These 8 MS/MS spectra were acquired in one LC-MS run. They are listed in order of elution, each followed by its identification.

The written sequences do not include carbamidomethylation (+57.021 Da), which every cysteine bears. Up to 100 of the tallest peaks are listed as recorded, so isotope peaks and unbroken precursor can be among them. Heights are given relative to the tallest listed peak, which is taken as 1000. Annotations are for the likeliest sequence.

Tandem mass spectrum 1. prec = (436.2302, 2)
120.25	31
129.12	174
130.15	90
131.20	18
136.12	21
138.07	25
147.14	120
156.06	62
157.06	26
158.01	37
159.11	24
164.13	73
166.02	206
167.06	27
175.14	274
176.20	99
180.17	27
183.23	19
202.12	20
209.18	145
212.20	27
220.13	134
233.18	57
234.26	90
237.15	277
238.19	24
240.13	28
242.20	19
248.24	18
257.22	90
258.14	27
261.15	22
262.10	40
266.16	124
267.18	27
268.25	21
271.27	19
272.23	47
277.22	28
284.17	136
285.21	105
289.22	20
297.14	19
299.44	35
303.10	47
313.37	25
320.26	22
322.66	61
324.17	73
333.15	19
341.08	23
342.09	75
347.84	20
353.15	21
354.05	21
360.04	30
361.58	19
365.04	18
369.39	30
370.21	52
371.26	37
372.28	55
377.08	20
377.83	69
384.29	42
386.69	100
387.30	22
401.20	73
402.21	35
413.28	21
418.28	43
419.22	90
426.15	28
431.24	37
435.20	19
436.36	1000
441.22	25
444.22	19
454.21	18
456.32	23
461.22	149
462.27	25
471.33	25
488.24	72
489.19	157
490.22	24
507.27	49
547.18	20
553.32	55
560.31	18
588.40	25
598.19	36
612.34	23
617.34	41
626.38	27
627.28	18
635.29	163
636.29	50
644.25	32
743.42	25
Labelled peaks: 147.14 y1 +K, 284.17 y2 +H, 431.24 y3 +F, 488.24 y4 +G, 635.29 y5 +F, 386.69 y6^2 +H, 237.15 b2 +VH, 384.29 b3 +F, 441.22 b4 +G, 129.12 y1-H2O, 266.16 y2-H2O, 209.18 a2, 560.31 a5, 636.29 y5+i
Candidate: VHFGFHK - 99%

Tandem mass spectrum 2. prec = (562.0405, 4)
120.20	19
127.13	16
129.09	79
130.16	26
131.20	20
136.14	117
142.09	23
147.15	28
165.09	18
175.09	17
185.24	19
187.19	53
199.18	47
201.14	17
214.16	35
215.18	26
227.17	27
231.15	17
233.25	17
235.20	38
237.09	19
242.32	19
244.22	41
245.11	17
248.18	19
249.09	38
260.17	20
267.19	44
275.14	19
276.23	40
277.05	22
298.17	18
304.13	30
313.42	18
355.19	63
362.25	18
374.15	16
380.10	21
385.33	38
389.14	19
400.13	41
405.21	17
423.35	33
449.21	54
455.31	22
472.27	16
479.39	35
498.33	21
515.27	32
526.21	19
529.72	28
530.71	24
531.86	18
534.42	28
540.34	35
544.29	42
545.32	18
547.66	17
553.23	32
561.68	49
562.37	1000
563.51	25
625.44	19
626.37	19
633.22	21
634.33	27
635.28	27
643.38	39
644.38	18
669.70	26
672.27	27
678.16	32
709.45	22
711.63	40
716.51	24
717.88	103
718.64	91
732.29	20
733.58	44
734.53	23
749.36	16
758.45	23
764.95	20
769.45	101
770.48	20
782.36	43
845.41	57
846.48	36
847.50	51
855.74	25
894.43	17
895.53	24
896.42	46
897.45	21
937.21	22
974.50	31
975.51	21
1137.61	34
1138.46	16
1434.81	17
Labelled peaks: 147.15 y1 +K, 244.22 y2 +P, 400.13 y3 +R, 515.27 y4 +D, 643.38 y5 +K, 758.45 y6 +D, 845.41 y7 +S, 423.35 y7^2, 974.50 y8 +E, 1137.61 y9 +Y, 669.70 y11^2 +SL, 1434.81 y12 +P, 717.88 y12^2, 782.36 y13^2 +K, 855.74 y14^2 +F, 937.21 y15^2 +Y, 711.63 y18^3 +TGT, 129.09 y1-H2O, 227.17 y2-NH3, 355.19 b4-H2O, 187.19 a2, 120.20 imm. F, 136.14 imm. Y, 644.38 y5+i, 846.48 y7+i, 975.51 y8+i, 1138.46 y9+i
Candidate: ITGTYFKPSLYESDKDRPK - 99%

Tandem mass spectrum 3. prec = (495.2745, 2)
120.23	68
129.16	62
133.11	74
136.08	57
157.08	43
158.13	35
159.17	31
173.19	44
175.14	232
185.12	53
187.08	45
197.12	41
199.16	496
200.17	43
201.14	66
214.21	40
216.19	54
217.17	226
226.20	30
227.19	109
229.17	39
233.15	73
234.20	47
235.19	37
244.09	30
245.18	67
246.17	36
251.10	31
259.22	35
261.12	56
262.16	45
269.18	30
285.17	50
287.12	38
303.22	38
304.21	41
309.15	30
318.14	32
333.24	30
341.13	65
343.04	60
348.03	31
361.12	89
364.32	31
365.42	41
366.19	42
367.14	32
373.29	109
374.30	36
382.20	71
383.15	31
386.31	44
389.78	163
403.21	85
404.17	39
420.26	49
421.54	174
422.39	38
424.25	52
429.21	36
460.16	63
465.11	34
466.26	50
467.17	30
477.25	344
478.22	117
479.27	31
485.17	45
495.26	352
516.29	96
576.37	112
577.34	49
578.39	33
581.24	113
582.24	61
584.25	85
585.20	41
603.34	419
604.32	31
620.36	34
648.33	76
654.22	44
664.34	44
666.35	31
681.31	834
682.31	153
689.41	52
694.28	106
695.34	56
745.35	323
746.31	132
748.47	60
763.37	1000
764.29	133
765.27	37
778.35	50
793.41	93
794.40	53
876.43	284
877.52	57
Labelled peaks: 175.14 y1 +R, 304.21 y2 +E, 403.21 y3 +V, 516.29 y4 +L, 603.34 y5 +S, 763.37 y6 +C, 876.43 y7 +L, 227.19 b2 +IL, 157.08 y1-H2O, 287.12 y2-NH3, 373.29 y6-H2O^2, 199.16 a2, 604.32 y5+i, 764.29 y6+i, 877.52 y7+i
Candidate: ILCSLVER - 99%

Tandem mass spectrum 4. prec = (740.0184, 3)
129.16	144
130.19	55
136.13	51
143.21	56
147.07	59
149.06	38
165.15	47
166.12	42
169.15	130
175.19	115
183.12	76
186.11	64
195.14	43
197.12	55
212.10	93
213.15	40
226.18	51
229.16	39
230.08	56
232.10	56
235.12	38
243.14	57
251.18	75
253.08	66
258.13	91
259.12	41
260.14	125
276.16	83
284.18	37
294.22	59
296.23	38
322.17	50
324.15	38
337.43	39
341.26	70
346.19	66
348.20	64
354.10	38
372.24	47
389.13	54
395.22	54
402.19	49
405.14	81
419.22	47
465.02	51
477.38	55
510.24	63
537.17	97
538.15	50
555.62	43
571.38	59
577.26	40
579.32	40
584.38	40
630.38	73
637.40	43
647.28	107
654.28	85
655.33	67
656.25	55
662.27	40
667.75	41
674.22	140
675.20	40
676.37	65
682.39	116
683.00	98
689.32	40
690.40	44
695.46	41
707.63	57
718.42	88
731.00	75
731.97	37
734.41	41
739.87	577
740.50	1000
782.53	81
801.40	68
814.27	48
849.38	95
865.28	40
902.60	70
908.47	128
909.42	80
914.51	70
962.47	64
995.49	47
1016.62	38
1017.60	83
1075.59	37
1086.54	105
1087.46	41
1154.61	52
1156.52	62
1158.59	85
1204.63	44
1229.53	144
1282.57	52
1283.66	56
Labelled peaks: 147.07 y1 +K, 276.16 y2 +E, 537.17 y4 +TC, 674.22 y5 +H, 782.53 y13^2, 260.14 b2 +VC, 637.40 b6-H2O, 232.10 a2, 675.20 y5+i
Candidate: VCGKPLPCGSLDFIHTCEK - 90%

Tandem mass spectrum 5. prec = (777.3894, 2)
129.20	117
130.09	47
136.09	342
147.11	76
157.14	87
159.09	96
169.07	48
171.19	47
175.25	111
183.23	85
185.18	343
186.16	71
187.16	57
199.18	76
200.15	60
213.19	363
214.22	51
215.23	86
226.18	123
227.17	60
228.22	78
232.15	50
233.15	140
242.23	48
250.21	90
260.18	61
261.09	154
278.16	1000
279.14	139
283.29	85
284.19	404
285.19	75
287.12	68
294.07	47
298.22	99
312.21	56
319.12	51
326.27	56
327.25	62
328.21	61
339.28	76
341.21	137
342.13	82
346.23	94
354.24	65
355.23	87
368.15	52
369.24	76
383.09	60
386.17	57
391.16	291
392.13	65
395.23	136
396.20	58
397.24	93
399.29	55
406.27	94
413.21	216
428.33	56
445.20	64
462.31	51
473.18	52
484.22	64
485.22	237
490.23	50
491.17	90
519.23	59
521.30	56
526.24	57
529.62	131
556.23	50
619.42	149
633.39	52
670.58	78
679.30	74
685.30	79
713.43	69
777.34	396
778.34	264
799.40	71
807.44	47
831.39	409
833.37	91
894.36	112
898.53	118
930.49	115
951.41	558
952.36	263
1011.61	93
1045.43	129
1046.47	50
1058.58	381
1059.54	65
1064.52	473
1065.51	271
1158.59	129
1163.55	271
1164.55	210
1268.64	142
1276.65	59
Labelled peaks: 232.15 y2 +GR, 319.12 y3 +S, 406.27 y4 +S, 519.23 y5 +I, 679.30 y6 +C, 807.44 y7 +Q, 894.36 y8 +S, 951.41 y9 +G, 1064.52 y10 +L, 1163.55 y11 +V, 1276.65 y12 +I, 278.16 b2 +YN, 391.16 b3 +I, 490.23 b4 +V, 157.14 y1-H2O, 260.18 b2-H2O, 261.09 b2-NH3, 473.18 b4-NH3, 250.21 a2, 462.31 a4, 392.13 b3+i, 952.36 y9+i, 1065.51 y10+i, 1164.55 y11+i
Candidate: YNIVLGSQCISSGR - 99%

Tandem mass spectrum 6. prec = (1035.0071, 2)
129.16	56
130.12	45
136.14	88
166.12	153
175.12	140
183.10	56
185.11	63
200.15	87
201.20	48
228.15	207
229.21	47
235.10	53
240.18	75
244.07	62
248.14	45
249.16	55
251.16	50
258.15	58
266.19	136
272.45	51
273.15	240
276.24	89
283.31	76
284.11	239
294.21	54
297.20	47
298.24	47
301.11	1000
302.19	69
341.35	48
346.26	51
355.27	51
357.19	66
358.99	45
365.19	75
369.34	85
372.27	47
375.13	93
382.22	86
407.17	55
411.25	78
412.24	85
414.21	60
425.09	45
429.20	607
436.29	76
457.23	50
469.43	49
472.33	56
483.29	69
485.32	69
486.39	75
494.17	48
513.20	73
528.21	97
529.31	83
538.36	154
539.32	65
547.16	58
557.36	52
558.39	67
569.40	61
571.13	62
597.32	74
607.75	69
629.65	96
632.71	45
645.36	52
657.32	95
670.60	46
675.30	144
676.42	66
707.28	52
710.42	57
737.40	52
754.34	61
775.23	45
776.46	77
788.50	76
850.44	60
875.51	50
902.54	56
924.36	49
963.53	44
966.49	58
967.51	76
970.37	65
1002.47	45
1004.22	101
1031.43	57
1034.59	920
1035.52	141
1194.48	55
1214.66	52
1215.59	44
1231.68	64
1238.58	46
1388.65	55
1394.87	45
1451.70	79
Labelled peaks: 276.24 y2 +EK, 375.13 y3 +V, 538.36 y4 +Y, 675.30 y5 +H, 788.50 y6 +L, 1031.43 y8 +NE, 1194.48 y9 +Y, 301.11 b2 +YH, 429.20 b3 +Q, 528.21 b4 +V, 875.51 b7 +SLF, 129.16 y1-H2O, 258.15 y2-H2O, 357.19 y3-H2O, 657.32 y5-H2O, 284.11 b2-NH3, 411.25 b3-H2O, 412.24 b3-NH3, 597.32 b5-H2O, 710.42 b6-H2O, 273.15 a2, 539.32 y4+i, 676.42 y5+i
Candidate: YHQVSLFYNELHYVEK - 99%

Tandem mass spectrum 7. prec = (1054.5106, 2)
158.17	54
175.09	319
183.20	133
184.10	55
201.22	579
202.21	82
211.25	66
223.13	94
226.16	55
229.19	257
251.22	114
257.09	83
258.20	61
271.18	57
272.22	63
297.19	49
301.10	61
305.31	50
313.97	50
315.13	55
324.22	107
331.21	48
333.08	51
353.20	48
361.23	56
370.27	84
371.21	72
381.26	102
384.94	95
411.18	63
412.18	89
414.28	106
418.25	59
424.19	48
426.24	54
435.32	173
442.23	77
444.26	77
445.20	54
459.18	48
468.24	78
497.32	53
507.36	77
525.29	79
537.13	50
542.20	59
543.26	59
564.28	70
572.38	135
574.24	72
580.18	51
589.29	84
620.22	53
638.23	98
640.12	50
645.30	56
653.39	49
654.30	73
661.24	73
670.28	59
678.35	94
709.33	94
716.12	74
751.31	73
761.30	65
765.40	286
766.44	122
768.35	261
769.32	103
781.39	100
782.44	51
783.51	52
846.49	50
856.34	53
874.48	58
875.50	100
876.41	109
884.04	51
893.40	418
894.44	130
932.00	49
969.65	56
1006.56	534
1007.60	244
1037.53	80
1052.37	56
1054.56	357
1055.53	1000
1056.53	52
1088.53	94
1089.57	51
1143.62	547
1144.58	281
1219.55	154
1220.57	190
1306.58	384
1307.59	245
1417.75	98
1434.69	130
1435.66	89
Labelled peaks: 175.09 y1 +R, 435.32 y3 +FL, 564.28 y4 +E, 678.35 y5 +N, 765.40 y6 +S, 893.40 y7 +Q, 1006.56 y8 +L, 1143.62 y9 +H, 572.38 y9^2, 1306.58 y10 +Y, 1434.69 y11 +Q, 783.51 y12^2 +M, 884.04 y15^2 +GSG, 229.19 b2 +EV, 543.26 b6, 271.18 y2-NH3, 418.25 y3-NH3, 875.50 y7-H2O, 876.41 y7-NH3, 324.22 b3-H2O, 381.26 b4-H2O, 468.24 b5-H2O, 525.29 b6-H2O, 201.22 a2, 766.44 y6+i, 894.44 y7+i, 1007.60 y8+i, 1144.58 y9+i, 1307.59 y10+i, 1435.66 y11+i
Candidate: EVLGSGMQYHLQSNEFLR - 99%

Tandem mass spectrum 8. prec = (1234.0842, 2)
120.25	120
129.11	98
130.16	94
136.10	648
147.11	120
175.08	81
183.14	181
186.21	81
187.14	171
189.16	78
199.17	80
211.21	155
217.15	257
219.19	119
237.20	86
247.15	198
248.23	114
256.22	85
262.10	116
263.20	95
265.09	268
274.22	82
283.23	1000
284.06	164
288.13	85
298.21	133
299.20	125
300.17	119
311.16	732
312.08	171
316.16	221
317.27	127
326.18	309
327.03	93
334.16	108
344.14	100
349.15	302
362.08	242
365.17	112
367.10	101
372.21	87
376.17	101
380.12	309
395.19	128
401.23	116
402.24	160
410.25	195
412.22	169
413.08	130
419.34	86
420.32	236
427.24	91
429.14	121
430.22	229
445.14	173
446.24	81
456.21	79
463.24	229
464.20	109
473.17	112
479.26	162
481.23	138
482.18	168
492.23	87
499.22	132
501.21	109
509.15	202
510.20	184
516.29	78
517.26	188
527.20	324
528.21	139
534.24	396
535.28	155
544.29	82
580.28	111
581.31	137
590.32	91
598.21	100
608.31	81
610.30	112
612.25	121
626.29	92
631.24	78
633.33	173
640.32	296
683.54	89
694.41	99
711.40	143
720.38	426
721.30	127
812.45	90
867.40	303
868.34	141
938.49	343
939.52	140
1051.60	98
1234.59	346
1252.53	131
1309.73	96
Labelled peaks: 147.11 y1 +K, 262.10 y2 +D, 349.15 y3 +S, 420.32 y4 +A, 534.24 y5 +N, 633.33 y6 +V, 720.38 y7 +S, 867.40 y8 +F, 938.49 y9 +A, 1051.60 y10 +I, 1252.53 y12 +SN, 311.16 b2 +YF, 410.25 b3 +V, 626.29 b5 +SE, 129.11 y1-H2O, 402.24 y4-H2O, 516.29 y5-H2O, 517.26 y5-NH3, 479.26 b4-H2O, 608.31 b5-H2O, 283.23 a2, 598.21 a5, 535.28 y5+i, 721.30 y7+i, 868.34 y8+i, 939.52 y9+i
Candidate: YFVSEYTPIDSNIAFSVNASDK - 99%

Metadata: The analysed material came from Homo sapiens. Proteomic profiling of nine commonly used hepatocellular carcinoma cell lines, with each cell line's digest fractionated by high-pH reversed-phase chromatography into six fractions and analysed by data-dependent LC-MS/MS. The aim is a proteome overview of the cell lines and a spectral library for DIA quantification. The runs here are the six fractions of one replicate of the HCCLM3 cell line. The sample: run type: fraction series; strain: HCCLM3; material: cultured cells; health: hepatocellular carcinoma; medium: DMEM with 10% fetal bovine serum; extract: whole-cell lysate tryptic peptides, high-pH reversed-phase fractionated; fraction: 5. Protease: trypsin. Instrument = Q Exactive HF; fragmentation = HCD. Fragment m/z values are accurate only to about 0.5.